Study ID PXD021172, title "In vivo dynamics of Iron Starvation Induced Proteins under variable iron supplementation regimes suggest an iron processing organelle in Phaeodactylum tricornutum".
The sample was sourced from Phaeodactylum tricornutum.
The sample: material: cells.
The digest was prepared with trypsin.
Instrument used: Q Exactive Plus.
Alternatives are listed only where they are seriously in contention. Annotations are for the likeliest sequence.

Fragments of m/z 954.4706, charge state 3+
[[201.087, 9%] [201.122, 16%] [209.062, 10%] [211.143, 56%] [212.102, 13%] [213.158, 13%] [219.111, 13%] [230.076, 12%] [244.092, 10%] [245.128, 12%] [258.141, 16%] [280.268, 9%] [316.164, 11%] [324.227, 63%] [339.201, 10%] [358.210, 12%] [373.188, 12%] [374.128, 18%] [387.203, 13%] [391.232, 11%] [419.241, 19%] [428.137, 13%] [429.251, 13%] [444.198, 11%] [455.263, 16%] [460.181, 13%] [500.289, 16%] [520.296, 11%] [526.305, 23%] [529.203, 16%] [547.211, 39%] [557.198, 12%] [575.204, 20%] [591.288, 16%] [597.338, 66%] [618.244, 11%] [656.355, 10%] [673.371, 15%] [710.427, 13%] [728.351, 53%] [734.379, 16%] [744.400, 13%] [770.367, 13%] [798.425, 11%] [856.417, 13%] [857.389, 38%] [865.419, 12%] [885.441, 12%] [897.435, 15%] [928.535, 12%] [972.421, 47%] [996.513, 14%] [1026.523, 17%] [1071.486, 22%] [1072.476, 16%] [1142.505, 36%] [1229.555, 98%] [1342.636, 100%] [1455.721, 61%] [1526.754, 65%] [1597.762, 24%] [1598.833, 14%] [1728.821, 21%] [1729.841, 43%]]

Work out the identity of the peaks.
419.241: y(3), 591.288: y(5), 728.351: y(6), 857.389: y(7), 972.421: y(8), 1071.486: y(9), 1142.505: y(10), 1229.555: y(11), 1342.636: y(12), 1455.721: y(13), 1526.754: y(14), 1728.821: y(16), 1026.523: y(19)²⁺, 856.417: y(16)-NH3²⁺, 428.137: b(5)-NH3, 575.204: b(6)-NH3, 201.122: int IS, 211.143: int PI, 219.111: int FA, 230.076: int ND, 245.128: int FP, 258.141: int SAV, 316.164: int AFP, 324.227: int PII, 358.210: int FPI, 374.128: int SGND, 387.203: int IMAA, 429.251: int AFPI, 455.263: int PIIM, 526.305: int PIIMA, 597.338: int PIIMAA

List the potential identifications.
#1 ASGNDFAFPIIMAAIISAVDEHGDLMR, 0.99

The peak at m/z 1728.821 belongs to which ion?
The signal at m/z 1728.821 corresponds to y(16), namely the last 16 residues (MAAIISAVDEHGDLMR), charge 1+.